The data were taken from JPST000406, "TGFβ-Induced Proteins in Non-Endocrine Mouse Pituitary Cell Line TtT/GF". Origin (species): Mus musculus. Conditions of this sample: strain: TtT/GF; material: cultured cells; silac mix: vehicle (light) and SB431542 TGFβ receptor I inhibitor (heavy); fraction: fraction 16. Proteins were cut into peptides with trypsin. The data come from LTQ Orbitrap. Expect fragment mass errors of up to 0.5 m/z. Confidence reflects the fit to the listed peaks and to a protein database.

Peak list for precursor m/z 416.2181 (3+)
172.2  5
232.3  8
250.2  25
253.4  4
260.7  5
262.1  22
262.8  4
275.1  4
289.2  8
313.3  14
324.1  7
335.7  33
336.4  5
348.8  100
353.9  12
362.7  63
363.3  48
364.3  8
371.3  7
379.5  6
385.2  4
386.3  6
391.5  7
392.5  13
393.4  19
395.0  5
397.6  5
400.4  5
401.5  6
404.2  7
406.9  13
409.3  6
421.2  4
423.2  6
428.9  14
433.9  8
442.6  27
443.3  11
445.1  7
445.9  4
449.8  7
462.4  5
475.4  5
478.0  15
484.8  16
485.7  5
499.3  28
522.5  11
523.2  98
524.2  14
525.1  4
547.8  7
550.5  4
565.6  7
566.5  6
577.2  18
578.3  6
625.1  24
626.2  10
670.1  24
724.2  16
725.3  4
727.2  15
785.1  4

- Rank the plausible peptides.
  GEHVPGFC[Carbamidomethyl]LPK[Label:13C(6)]
Confidence: high

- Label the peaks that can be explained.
  m/z 523.2: y4
m/z 362.7: b7²⁺
m/z 363.3: y3
m/z 335.7: y5²⁺
m/z 499.3: b9²⁺
m/z 442.6: b8²⁺
m/z 250.2: y2
m/z 670.1: y5
m/z 262.1: y4²⁺
m/z 577.2: b6
m/z 724.2: b7
m/z 727.2: y6
m/z 524.2: y4 isotope
m/z 353.9: b7-H2O²⁺
m/z 289.2: b6²⁺
m/z 547.8: b10²⁺
m/z 324.1: b3
m/z 423.2: b4
m/z 578.3: b6 isotope
m/z 260.7: b5²⁺
m/z 725.3: b7 isotope

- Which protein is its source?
  Stalled ribosome sensor GCN1 (Gcn1, E9PVA8), residues 2248 to 2258.

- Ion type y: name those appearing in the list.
  y2, y3, y4, y5 and y6.